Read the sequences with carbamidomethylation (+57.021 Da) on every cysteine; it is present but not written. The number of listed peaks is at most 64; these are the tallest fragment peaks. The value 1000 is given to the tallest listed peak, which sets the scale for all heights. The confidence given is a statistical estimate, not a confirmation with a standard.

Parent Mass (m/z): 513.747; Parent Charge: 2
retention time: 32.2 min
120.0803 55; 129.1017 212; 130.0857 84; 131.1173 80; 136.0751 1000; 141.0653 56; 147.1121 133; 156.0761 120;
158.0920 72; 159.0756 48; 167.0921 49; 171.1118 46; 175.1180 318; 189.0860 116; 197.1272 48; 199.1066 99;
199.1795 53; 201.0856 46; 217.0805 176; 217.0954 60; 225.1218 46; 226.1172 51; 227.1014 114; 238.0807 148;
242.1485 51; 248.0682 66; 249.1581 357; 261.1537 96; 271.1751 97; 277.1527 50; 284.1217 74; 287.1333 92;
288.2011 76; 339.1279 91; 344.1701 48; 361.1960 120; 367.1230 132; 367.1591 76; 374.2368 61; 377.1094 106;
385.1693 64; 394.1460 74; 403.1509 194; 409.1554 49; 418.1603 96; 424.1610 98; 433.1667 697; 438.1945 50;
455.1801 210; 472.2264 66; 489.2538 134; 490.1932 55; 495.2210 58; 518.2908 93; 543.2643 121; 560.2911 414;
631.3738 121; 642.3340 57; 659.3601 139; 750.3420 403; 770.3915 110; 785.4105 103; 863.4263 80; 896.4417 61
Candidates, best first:
#1 YLSCELNK (0.75)
What each peak is:
y1-H2O: 129.10
y1-NH3: 130.09
Y immonium: 136.08
y1: 147.11
a2: 249.16
y2: 261.15
b2: 277.15
y6-NH3^2: 367.16
y3: 374.24
int(SCE): 377.11
int(LSCE): 490.19
y6: 750.34
y7: 863.43

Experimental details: The sample under study is from Mus musculus. Sample conditions: strain: C57BL/6J; material: quadriceps muscle; extract: multiplexed kinase inhibitor bead enrichment. Digestion protease: trypsin. The instrument was Q Exactive HF, and the fragmentation method was HCD.